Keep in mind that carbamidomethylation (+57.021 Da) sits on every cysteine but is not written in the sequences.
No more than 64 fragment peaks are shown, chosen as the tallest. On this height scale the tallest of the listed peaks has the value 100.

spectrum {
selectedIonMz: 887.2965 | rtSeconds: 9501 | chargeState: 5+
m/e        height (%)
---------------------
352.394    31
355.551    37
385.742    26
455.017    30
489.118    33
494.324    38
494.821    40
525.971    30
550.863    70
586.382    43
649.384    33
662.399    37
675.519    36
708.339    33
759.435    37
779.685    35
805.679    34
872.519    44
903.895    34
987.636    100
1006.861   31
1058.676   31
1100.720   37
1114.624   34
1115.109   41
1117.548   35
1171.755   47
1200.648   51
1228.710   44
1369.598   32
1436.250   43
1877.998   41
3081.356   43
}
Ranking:
1) ILAHNIILVLAMLFPADFTAEVHVSVDKFLQNLALALSER, probability 60%
2) none of these, probability 40%
Assigned peaks: 759.44 is y7 | 872.52 is y8 | 1114.62 is y10 | 662.40 is b6 | 987.64 is b9 | 494.32 is b9++ | 1100.72 is b10 | 550.86 is b10++ | 1171.76 is b11 | 586.38 is b11++ | 494.82 is b9++ isotope

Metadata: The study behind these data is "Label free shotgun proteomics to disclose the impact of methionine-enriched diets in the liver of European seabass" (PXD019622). Species: Dicentrarchus labrax. The sample: material: liver; time: 85 days of feeding. Enzyme used for proteolysis: trypsin. Instrument used: Q Exactive.